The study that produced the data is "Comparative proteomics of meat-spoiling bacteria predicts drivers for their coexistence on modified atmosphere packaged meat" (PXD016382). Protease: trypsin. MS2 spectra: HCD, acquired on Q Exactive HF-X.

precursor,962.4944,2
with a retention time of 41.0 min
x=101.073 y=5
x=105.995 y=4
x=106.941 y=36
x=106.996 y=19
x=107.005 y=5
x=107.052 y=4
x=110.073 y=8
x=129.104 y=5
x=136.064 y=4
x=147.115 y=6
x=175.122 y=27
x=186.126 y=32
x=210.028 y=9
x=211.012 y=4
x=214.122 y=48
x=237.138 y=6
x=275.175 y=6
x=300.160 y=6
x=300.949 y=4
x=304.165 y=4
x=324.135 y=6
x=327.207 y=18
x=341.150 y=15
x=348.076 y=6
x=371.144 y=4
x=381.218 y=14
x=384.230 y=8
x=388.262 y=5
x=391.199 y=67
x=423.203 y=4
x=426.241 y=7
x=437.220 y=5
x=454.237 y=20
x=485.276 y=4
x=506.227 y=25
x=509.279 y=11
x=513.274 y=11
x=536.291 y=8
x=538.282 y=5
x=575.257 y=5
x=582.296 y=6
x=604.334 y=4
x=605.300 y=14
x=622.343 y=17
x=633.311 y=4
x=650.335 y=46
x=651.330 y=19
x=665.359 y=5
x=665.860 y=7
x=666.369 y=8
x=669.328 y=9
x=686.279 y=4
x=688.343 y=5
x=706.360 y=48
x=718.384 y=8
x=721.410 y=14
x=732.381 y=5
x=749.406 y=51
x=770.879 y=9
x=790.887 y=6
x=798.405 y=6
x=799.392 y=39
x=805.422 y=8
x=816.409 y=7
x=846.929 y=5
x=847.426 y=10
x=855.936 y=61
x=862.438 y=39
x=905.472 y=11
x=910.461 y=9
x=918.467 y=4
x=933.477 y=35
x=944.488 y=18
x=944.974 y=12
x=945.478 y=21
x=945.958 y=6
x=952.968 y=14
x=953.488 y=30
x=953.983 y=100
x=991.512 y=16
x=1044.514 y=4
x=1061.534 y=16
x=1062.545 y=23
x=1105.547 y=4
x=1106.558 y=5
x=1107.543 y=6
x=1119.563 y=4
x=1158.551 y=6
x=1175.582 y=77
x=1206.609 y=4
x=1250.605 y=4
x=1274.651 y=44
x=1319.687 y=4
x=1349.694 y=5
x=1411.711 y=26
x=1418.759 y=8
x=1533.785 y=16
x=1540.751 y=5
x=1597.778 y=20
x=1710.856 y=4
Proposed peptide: NVLGEHVNQAGSLVDSER, secure
Elemental formula: C79H130N26O30; Theoretical neutral mass: 1922.9446 Da; Precursor mass error: +15.4 ppm; Share of listed intensity explained: 74%; From protein: Alanine--tRNA ligase (alaS, A0A1D2KAI1); Organism: Brochothrix thermosphacta; Order not shown by the fragments: none
Peaks accounted for: 953.983 = precursor-NH3++; 1175.582 = y11; 391.199 = y3; 855.936 = y16++; 749.406 = b7; 706.360 = y13++; 214.122 = b2; 650.335 = b6; 1274.651 = y12; 862.438 = y8; 799.392 = y15++; 933.477 = y9; 186.126 = a2; 953.488 = precursor-H2O++; 175.122 = y1; 1411.711 = y13; 506.227 = y4; 1062.545 = b10; 1597.778 = y15; 327.207 = b3; 622.343 = a6; 1061.534 = y10; 991.512 = b9; 1533.785 = b15; 605.300 = y5; 721.410 = a7; 513.274 = b5; 905.472 = y17++; 847.426 = y16-NH3++; 770.879 = y14++; 805.422 = y7; 110.073 = imm. H; 718.384 = y6; 1418.759 = b14; 384.230 = b4; 237.138 = int. HV; 324.135 = int. GEH; 300.160 = int. LGE; 790.887 = y15-NH3++; 1158.551 = y11-NH3; 101.073 = imm. Q; 1540.751 = y14; 846.929 = y16-H2O++; 732.381 = b7-NH3; 437.220 = int. LGEH; 1710.856 = y16; 1319.687 = b13; 633.311 = b6-NH3; 304.165 = y2; 1044.514 = y10-NH3; 423.203 = int. GEHV; 1119.563 = b11; 1206.609 = b12; 485.276 = a5